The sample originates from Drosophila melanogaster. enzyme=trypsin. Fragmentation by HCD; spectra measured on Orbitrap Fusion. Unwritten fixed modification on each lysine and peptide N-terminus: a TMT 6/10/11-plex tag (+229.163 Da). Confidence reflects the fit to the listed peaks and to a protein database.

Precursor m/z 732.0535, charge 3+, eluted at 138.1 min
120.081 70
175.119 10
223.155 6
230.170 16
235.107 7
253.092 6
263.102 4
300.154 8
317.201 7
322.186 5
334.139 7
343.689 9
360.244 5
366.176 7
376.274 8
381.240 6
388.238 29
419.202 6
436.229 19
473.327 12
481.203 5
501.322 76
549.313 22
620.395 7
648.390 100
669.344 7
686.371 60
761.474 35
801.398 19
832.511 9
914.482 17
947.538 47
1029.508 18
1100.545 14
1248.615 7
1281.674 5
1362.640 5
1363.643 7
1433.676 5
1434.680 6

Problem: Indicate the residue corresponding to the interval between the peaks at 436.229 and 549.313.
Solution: The match is leucine or isoleucine (L/I): gap 113.084, residue mass 113.084.

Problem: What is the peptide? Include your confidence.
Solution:
1. SAIFLADFADLDHINFR - 0.99

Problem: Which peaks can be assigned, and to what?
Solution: 120.081 is imm F, 175.119 is y1, 230.170 is whole tag, 235.107 is internal DF-CO, 253.092 is internal DH, 263.102 is internal DF, 300.154 is internal LAD, 317.201 is b1, 322.186 is y2, 334.139 is internal ADF, 343.689 is y5++, 360.244 is a2, 366.176 is internal LDH, 388.238 is b2, 419.202 is y3-NH3, 436.229 is y3, 473.327 is a3, 481.203 is internal DLDH, 501.322 is b3, 549.313 is y4, 620.395 is a4, 648.390 is b4, 669.344 is y5-NH3, 686.371 is y5, 761.474 is b5, 801.398 is y6, 832.511 is b6, 914.482 is y7, 947.538 is b7, 1029.508 is y8, 1100.545 is y9, 1362.640 is y11, 1363.643 is y11 M+1, 1433.676 is y12, 1434.680 is y12 M+1

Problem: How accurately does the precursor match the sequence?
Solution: A theoretical m/z of 732.0547 puts the error at -1.6 ppm.

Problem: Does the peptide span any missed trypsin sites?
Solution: No site was missed.

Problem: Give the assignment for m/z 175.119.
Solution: Ion: y1. m/z: 175.119. Corresponds to the last residue (R), charge 1+.